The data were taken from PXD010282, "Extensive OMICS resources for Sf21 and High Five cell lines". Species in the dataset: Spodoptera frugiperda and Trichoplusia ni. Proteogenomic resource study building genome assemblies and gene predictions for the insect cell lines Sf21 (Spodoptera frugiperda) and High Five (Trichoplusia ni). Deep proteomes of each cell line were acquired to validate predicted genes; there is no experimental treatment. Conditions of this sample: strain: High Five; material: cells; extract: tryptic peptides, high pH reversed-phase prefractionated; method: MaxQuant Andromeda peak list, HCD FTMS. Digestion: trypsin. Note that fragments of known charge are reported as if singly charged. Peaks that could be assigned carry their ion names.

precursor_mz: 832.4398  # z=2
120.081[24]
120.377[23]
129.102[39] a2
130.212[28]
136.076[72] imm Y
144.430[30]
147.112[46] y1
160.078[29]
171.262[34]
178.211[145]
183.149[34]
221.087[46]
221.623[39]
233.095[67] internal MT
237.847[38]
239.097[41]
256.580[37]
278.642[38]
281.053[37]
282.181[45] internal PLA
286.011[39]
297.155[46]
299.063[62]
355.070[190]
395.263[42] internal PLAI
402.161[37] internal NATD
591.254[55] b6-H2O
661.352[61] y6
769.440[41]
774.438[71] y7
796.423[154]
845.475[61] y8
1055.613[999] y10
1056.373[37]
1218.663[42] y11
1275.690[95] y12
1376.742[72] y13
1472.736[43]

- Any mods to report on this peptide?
  None.

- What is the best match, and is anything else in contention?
  GVMTGYPLAINATDIK (99%)

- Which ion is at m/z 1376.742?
  Ion: y13. m/z: 1376.742. Corresponds to the last 13 residues (TGYPLAINATDIK), charge 1+.

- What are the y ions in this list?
  y1, y6, y7, y8, y10, y11, y12 and y13.